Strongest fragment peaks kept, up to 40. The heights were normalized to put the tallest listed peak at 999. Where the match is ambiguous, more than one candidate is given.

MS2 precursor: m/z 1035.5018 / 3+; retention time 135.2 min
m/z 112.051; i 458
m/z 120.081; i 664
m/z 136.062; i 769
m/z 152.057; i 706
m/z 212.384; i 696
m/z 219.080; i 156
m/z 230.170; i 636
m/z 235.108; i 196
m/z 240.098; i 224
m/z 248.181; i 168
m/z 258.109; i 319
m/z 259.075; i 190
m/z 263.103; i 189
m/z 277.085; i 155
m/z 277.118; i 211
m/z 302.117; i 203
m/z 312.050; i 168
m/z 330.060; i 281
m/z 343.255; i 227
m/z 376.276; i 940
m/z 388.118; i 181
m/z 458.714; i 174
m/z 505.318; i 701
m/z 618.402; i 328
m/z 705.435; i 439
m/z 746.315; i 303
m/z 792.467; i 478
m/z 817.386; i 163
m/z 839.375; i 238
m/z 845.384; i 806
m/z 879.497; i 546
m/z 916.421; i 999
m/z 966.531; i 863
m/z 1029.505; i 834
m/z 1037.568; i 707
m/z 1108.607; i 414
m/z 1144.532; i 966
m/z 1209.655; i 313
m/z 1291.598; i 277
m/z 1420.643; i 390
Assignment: [TMT6plex]-LC[Carbamidomethyl]Y[Phospho]VALDFEQEM[Oxidation]ATAASSSSLEK[TMT6plex] [probable, 90%]
Modifications: a TMT 6/10/11-plex tag on the N-terminus, carbamidomethylation on C2, phosphorylation on Y3, oxidation on M12 and a TMT 6/10/11-plex tag on K23; Calculated monoisotopic mass: 3103.4537 Da; Share of listed intensity explained: 77%; Bond coverage: 18 of 22; Observed mass: 3103.484 Da; Order not shown by the fragments: C2-Y3, Q10-A13
Fragment matches:
- 376.276: y1 +K[TMT6plex]
- 505.318: y2 +E
- 618.402: y3 +L
- 705.435: y4 +S
- 792.467: y5 +S
- 879.497: y6 +S
- 966.531: y7 +S
- 1037.568: y8 +A
- 1108.607: y9 +A
- 1209.655: y10 +T
- 343.255: b1 +[TMT6plex]-L
- 746.315: b3 +C[Carbamidomethyl]Y[Phospho]
- 845.384: b4 +V
- 916.421: b5 +A
- 1029.505: b6 +L
- 1144.532: b7 +D
- 1291.598: b8 +F
- 1420.643: b9 +E
- 817.386: a4
- 219.080: M[Oxidation]A internal
- 235.108: DF-28 internal
- 240.098: EQ-18 internal
- 258.109: EQ internal
- 259.075: EM[Oxidation]-18 internal
- 263.103: DF internal
- 277.085: EM[Oxidation] internal
- 277.118: FE internal
- 120.081: F immonium
- 230.170: intact tag

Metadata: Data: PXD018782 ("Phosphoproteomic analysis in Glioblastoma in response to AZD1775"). Material from Homo sapiens was analysed. Recorded for this sample: strain: patient-derived xenograft line GBM22; material: glioblastoma xenograft tumour tissue; health: glioblastoma; method: TMT6plex labelling. Proteins were subjected to digestion with trypsin. Acquired with HCD fragmentation.